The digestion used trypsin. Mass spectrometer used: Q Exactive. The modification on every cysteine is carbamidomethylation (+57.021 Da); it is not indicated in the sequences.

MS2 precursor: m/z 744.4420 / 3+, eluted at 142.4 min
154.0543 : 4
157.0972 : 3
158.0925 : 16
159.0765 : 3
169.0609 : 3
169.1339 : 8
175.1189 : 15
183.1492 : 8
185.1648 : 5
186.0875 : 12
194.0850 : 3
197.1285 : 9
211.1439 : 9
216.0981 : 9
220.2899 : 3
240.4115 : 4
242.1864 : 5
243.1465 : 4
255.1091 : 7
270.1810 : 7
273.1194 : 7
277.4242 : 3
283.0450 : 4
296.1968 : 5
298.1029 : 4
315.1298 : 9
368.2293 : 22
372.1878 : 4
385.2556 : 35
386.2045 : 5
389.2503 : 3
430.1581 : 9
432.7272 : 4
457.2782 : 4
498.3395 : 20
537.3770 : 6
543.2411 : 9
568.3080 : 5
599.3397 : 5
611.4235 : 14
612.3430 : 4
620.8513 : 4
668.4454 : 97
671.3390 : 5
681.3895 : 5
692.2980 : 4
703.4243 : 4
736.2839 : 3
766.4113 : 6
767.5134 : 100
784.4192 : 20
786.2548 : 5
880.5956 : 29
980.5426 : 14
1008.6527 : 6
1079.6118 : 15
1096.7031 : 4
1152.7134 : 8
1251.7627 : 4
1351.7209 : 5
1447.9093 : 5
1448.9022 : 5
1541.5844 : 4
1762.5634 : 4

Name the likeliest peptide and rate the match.
NAEDLKLPVVGSQIVGLIPLR [0.99]

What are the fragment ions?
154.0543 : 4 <?>
157.0972 : 3 <int(VG)>
158.0925 : 16 <a2>
159.0765 : 3 <?>
169.0609 : 3 <b2-17>
169.1339 : 8 <int(PV-28)>
175.1189 : 15 <y1>
183.1492 : 8 <int(LP-28)>
185.1648 : 5 <?>
186.0875 : 12 <b2>
194.0850 : 3 <?>
197.1285 : 9 <int(PV)>
211.1439 : 9 <int(LP)>
216.0981 : 9 <int(SQ)>
220.2899 : 3 <?>
240.4115 : 4 <?>
242.1864 : 5 <int(LK)>
243.1465 : 4 <?>
255.1091 : 7 <int(GSQ-18)>
270.1810 : 7 <int(IVG)>
273.1194 : 7 <int(GSQ)>
277.4242 : 3 <?>
283.0450 : 4 <?>
296.1968 : 5 <int(PVV)>
298.1029 : 4 <b3-17>
315.1298 : 9 <b3>
368.2293 : 22 <y3-17>
372.1878 : 4 <int(VGSQ)>
385.2556 : 35 <y3>
386.2045 : 5 <int(GSQI)>
389.2503 : 3 <?>
430.1581 : 9 <b4>
432.7272 : 4 <b8-17^2>
457.2782 : 4 <?>
498.3395 : 20 <y4>
537.3770 : 6 <?>
543.2411 : 9 <b5>
568.3080 : 5 <int(PVVGSQ)>
599.3397 : 5 <?>
611.4235 : 14 <y5>
612.3430 : 4 <?>
620.8513 : 4 <?>
668.4454 : 97 <y6>
671.3390 : 5 <b6>
681.3895 : 5 <?>
692.2980 : 4 <?>
703.4243 : 4 <?>
736.2839 : 3 <?>
766.4113 : 6 <b7-18>
767.5134 : 100 <y7>
784.4192 : 20 <b7>
786.2548 : 5 <?>
880.5956 : 29 <y8>
980.5426 : 14 <b9>
1008.6527 : 6 <y9>
1079.6118 : 15 <b10>
1096.7031 : 4 <?>
1152.7134 : 8 <y11>
1251.7627 : 4 <?>
1351.7209 : 5 <b13>
1447.9093 : 5 <y14>
1448.9022 : 5 <y14 13C>
1541.5844 : 4 <?>
1762.5634 : 4 <?>

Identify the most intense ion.
The ion at m/z 767.5134 is y7, corresponding to the last 7 residues (VGLIPLR), charge 1+.

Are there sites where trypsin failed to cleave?
Count: 1. Location: after K6.